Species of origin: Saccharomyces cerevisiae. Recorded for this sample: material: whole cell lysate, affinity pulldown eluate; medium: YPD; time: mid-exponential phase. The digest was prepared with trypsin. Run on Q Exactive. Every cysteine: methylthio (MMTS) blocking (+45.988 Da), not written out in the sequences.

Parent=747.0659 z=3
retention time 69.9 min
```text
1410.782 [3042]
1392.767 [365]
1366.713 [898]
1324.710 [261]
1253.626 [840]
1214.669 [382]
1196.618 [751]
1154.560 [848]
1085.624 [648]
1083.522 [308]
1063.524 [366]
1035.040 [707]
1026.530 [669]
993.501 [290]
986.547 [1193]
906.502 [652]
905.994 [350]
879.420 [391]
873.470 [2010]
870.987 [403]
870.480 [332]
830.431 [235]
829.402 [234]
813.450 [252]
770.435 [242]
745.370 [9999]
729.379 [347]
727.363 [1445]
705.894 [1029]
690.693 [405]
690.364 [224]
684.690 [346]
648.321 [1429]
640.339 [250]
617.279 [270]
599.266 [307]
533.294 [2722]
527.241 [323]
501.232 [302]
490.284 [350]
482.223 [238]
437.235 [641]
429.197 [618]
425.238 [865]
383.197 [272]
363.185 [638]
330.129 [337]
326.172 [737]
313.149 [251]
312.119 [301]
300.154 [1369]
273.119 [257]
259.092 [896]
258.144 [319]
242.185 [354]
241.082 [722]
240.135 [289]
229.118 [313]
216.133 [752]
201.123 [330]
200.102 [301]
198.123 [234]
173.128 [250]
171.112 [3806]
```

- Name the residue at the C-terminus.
  Lysine [K].

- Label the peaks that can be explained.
  y_3+ = 363.185 | y_5+ = 533.294 | y_6+ = 648.321 | y_7+ = 745.370 | y_8+ = 873.470 | y_8++ = 437.235 | y_9+ = 986.547 | y_10+ = 1085.624 | y_11+ = 1214.669 | y_13+ = 1410.782 | y_13++ = 705.894 | y_15++ = 813.450 | y_16++ = 870.480 | y_17++ = 905.994 | y_19++ = 1035.040 | y_19+++ = 690.364 | b_2+ = 171.112 | b_3+ = 300.154 | b_4+ = 429.197 | b_8+ = 829.402 | b_11+ = 1154.560 | b_12+ = 1253.626 | b_13+ = 1366.713 | y_2-H2O+ = 258.144 | y_7-H2O+ = 727.363 | y_13-H2O+ = 1392.767 | y_19-NH3++ = 1026.530 | b_5-H2O+ = 482.223 | internal LS-CO = 173.128 | internal SK-H2O = 198.123 | internal LS = 201.123 | internal SK = 216.133 | internal VE = 229.118 | internal EE-H2O = 241.082 | internal IK = 242.185 | internal EE = 259.092 | internal ANS = 273.119 | internal EEA-H2O = 312.119 | internal PVE = 326.172 | internal EEA = 330.129 | internal PVEV = 425.238 | internal PN[Deamidated]GLSE = 599.266 | y_19+++ isotope = 690.693 | y_16++ isotope = 870.987 | y_17++ isotope = 906.502

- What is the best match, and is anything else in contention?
  * AVEEANSKPVEVIKPN[Deamidated]GLSEK: 99%